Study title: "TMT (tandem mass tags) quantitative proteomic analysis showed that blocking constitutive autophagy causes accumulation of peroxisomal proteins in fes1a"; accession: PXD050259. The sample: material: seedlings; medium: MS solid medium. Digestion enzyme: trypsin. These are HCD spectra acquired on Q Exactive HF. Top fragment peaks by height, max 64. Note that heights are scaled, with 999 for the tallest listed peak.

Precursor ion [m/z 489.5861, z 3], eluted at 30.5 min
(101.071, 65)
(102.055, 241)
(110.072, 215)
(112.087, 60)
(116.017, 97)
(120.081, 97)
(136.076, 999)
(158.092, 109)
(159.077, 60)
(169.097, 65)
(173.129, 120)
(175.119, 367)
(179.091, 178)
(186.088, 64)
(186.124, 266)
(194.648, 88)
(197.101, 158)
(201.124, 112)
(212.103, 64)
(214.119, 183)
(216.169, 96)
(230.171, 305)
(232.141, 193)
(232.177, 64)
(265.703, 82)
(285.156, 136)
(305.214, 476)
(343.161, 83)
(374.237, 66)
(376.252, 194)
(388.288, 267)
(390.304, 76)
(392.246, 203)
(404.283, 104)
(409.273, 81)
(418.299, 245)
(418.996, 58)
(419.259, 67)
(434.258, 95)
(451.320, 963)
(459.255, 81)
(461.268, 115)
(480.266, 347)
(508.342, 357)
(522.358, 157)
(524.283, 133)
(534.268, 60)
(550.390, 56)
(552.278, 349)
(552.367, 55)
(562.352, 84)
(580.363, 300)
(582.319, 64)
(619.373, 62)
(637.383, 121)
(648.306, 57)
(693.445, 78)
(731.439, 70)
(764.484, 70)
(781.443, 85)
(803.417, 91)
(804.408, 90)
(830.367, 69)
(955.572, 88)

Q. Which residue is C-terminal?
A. Lysine (K).

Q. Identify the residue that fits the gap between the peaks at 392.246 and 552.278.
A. The residue mass of cysteine (C) with carbamidomethylation is 160.031, which matches the gap of 160.032.

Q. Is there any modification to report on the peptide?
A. Yes. On the peptide: a TMTpro tag on the N-terminus, carbamidomethylation on C2 and a TMTpro tag on K7.

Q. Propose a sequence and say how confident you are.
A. (tmtpro)-SC(cam)YDEGK(tmtpro), probability 99%

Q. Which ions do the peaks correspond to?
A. immonium E at 102.06, immonium Y at 136.08, cleaved tag at 305.21, b1 at 392.25, y1 at 451.32, y2 at 508.34, a2 at 524.28, b2-H2O at 534.27, b2 at 552.28, y3-H2O at 619.37, y3 at 637.38, b4 at 830.37

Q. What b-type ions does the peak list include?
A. b1, b2 and b4.

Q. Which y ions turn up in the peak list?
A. y1, y2 and y3.